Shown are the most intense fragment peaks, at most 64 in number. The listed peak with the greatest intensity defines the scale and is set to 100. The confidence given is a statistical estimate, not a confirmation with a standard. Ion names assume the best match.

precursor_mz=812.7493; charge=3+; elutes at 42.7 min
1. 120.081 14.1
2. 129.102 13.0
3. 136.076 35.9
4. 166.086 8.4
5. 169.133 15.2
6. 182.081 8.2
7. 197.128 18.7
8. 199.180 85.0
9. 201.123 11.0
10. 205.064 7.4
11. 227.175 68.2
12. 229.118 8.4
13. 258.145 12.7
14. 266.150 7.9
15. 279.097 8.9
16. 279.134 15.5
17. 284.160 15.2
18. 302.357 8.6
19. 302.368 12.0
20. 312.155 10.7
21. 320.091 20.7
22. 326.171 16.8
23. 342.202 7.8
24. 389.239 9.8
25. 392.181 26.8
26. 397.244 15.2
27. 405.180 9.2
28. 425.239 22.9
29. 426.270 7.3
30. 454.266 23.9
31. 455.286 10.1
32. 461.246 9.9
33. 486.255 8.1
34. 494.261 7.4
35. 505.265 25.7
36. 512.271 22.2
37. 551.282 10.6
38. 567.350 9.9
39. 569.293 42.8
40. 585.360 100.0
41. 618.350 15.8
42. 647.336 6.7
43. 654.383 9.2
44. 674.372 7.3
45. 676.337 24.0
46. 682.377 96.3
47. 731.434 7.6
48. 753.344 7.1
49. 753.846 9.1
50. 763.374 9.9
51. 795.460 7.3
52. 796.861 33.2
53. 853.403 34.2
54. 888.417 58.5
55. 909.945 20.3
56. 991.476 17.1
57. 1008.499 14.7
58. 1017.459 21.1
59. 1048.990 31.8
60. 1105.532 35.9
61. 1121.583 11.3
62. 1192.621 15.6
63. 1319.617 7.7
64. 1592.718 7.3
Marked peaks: {"a2": 199.180, "b2": 227.175, "y9": 888.417, "imm. Y": 136.076, "y21 2+": 1105.532, "y17 2+": 853.403, "y16 2+": 796.861, "y20 2+": 1048.990, "internal IDY": 392.181, "internal LIDY": 505.265, "y7": 676.337, "y10": 1017.459, "y18 2+": 909.945, "y19 2+": 991.476, "b5": 618.350, "b19-NH3 2+": 1008.499, "internal KE": 258.145, "internal LS": 201.123, "b4": 455.286, "y5": 461.246, "y15 2+ 13C": 753.846, "internal DY": 279.097, "internal ID": 229.118, "internal LID": 342.202, "y13": 1319.617, "b6": 731.434, "y16": 1592.718, "y15 2+": 753.344}
Ranking: {"LLIDYLLSGESSKEPDSQGAGTR": "99%"}
Mods: none
Share of listed intensity explained: 50%
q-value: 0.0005
Protein: Type 4 apparatus protein DotZ (dotZ, Q5ZV91)
Protein's organism: Legionella pneumophila
Stretches of unproven order: G9-E10, S11-K13, P15-D16, S17-Q18, G19-R23

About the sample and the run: The sample was prepared from Legionella pneumophila. Proteins were cut into peptides with trypsin. Tandem mass spectra were obtained on Q Exactive by means of HCD fragmentation.